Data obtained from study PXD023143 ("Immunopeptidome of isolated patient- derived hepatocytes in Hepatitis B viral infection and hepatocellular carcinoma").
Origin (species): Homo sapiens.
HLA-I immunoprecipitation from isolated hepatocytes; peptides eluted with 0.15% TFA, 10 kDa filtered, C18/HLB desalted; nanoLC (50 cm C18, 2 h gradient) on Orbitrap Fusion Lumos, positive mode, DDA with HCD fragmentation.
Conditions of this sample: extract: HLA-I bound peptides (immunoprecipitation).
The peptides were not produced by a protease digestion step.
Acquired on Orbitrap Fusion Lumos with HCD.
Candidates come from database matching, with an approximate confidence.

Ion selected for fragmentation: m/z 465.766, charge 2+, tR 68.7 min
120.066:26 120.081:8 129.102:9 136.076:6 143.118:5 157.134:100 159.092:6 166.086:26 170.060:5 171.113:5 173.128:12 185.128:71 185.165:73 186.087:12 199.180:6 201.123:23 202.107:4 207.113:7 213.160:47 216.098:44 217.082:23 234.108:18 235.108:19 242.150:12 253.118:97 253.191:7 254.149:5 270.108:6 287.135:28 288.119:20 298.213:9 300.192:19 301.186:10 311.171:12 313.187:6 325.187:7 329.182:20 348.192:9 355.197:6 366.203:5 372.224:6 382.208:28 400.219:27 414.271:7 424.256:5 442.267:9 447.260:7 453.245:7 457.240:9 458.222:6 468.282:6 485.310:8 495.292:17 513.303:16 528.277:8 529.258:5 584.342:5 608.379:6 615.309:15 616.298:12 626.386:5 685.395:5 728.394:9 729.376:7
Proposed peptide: ALLSAGLANT - near certain
PTMs: none | Elemental formula: C40H71N11O14 | Calculated mass: 929.5182 Da | Matched intensity: 55% | Organism: Homo sapiens | Precursor neutral mass: 929.517 Da | Residues the ladder does not order: A1-L2, S4-G6
Peak labels:
y1: 120.066
y2: 234.108
b2: 185.128
b3: 298.213
b6: 513.303
b7: 626.386
y2-H2O: 216.098
y2-NH3: 217.082
y3-H2O: 287.135
y3-NH3: 288.119
y4-H2O: 400.219
y5-H2O: 457.240
y5-NH3: 458.222
y6-H2O: 528.277
y6-NH3: 529.258
y7-H2O: 615.309
y7-NH3: 616.298
y8-H2O: 728.394
y8-NH3: 729.376
b6-H2O: 495.292
b7-H2O: 608.379
a2: 157.134
a6: 485.310
internal-GL-CO: 143.118
internal-GL: 171.113
internal-LS-CO: 173.128
internal-AN: 186.087
internal-LS: 201.123
internal-AGL: 242.150
internal-AGLA: 313.187
internal-LSAG: 329.182